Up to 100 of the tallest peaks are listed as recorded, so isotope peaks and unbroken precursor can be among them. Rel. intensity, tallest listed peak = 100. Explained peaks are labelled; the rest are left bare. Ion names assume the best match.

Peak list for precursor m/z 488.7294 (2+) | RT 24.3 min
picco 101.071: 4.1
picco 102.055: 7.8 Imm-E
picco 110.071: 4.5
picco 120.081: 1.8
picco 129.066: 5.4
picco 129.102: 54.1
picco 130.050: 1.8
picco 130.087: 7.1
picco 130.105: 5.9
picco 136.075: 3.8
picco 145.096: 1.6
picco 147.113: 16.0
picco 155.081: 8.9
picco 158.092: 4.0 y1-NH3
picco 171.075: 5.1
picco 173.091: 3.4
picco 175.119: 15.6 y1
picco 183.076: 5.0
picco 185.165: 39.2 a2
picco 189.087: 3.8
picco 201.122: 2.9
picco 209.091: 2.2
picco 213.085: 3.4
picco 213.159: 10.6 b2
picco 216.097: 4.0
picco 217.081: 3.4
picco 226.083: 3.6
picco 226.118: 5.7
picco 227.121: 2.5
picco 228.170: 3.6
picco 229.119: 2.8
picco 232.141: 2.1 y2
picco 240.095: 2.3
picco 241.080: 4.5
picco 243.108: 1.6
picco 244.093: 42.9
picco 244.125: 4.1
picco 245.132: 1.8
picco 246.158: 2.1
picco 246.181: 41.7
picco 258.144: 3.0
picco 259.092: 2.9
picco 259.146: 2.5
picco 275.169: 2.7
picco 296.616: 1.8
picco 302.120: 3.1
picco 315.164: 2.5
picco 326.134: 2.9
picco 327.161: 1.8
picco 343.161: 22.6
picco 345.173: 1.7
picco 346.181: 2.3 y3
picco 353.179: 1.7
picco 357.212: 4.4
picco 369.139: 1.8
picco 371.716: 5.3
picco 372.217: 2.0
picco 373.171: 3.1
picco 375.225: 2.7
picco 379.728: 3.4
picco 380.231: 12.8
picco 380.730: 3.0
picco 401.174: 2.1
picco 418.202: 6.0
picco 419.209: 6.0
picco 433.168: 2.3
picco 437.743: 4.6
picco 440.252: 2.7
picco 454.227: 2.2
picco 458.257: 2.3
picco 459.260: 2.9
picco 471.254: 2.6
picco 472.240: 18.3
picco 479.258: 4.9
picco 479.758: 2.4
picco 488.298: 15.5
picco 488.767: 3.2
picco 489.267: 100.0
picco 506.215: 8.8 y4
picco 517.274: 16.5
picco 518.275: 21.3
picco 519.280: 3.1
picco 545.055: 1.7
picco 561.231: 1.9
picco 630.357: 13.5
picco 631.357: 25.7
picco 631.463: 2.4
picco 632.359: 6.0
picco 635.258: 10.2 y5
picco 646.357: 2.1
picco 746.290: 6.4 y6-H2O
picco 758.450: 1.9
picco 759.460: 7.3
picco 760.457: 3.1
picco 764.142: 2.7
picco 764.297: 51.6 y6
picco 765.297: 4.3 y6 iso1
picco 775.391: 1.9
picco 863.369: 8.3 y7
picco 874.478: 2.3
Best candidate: LVEEC(+57.02)NGR - confident, 99%
PTMs: carbamidomethylation on C5 | Formula: C38H65N13O15S | Mass error: -0.1 ppm | Share of listed intensity explained: 21% | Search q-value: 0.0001 | Taxon: Mus musculus

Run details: This sample is of Mus musculus origin. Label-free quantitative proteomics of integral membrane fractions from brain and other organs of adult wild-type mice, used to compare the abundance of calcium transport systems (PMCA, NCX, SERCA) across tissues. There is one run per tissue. Experimental condition: genotype: wild type; material: intestine; extract: integral membrane fraction (carbonate-extracted); time: adult. Proteins were cut into peptides with trypsin.